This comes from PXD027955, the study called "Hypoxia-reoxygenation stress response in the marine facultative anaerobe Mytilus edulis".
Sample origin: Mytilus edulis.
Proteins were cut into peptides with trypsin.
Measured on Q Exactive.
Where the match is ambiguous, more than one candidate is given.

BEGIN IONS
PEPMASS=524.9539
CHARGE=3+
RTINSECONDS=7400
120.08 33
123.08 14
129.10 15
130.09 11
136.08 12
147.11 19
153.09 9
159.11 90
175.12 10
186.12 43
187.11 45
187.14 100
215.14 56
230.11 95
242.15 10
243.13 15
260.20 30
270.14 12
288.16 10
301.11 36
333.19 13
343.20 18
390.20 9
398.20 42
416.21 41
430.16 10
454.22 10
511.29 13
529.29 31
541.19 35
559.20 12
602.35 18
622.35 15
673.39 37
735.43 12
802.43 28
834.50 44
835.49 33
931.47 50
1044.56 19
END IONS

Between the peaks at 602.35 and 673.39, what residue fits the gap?
The spacing of 71.04 matches alanine (A), whose residue mass is 71.04.

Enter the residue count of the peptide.
The peptide has 14 residues.

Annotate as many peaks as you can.
129.10 (y(1)-H2O) | 130.09 (y(1)-NH3) | 147.11 (y(1)) | 159.11 (a(2)) | 187.11 (b(2)) | 187.14 (y(3)(2+)) | 215.14 (int(IE-CO)) | 230.11 (int(TQ)) | 242.15 (int(QI)) | 243.13 (int(IE)) | 260.20 (y(2)) | 270.14 (b(3)-H2O) | 288.16 (b(3)) | 301.11 (int(AND)) | 343.20 (int(TQI)) | 398.20 (b(4)-H2O) | 416.21 (b(4)) | 430.16 (int(EAND)) | 511.29 (b(5)-H2O) | 529.29 (b(5)) | 602.35 (y(5)) | 673.39 (y(6)) | 802.43 (y(7)) | 931.47 (y(8)) | 1044.56 (y(9))

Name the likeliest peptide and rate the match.
SVTQIIEEANDIIK (confident, 99%)

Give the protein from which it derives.
von Willebrand factor A domain-containing protein 5A (MEDL_3871, A0A8S3PY41), residues 821 to 834 (not unique: other genes encoding it, 2).

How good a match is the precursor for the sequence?
Since the calculated m/z is 524.9542, the error works out to -0.5 ppm.